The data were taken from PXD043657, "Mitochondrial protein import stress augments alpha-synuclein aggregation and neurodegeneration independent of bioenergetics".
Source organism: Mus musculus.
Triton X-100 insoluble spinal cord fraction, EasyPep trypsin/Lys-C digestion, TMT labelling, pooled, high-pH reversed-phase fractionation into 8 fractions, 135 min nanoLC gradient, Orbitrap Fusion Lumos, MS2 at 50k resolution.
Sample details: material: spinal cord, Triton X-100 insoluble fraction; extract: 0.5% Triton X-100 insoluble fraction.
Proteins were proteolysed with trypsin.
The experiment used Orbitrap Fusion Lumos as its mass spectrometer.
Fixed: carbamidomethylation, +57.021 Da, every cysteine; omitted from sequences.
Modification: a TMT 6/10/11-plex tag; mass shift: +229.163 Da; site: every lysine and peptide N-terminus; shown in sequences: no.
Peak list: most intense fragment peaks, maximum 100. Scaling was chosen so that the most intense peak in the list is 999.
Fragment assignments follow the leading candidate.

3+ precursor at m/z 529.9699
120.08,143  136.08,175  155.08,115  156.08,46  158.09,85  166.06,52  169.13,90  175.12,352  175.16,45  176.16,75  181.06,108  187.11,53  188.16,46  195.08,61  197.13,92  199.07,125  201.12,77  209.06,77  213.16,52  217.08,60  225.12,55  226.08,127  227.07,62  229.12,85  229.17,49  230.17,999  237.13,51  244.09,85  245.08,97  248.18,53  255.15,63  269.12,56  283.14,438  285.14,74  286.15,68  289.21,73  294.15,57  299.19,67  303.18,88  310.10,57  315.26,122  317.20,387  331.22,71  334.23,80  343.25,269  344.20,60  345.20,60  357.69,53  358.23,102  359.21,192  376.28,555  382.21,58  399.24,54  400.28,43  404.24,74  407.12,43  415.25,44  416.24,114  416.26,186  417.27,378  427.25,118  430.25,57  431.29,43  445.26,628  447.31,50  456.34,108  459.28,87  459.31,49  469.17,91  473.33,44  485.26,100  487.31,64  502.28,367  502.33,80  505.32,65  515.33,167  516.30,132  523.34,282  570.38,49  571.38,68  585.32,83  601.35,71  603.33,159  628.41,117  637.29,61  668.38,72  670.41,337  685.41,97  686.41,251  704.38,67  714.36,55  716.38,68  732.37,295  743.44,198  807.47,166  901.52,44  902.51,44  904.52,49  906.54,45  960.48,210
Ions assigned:
175.12,y(1)
303.18,y(2)
416.26,y(3)
515.33,y(4)
628.41,y(5)
743.44,y(6)
358.23,b(1)
445.26,b(2)
516.30,b(3)
603.33,b(4)
732.37,b(5)
960.48,b(7)
158.09,y(1)-NH3
286.15,y(2)-NH3
399.24,y(3)-NH3
427.25,b(2)-H2O
585.32,b(4)-H2O
714.36,b(5)-H2O
417.27,a(2)
704.38,a(5)
230.17,cleaved tag
Likeliest peptide: QSASELDLVLQR
Est. probability: 0.99
Chemical formula: C65[13C]4H119N18[15N]O23
Precursor mass error: +3.0 ppm
Protein: Vesicle transport protein USE1 (Use1, Q9CQ56)
Protein positions: 164-175
Organism: Mus musculus
Measured neutral mass: 1586.888 Da
Order taken from the database: none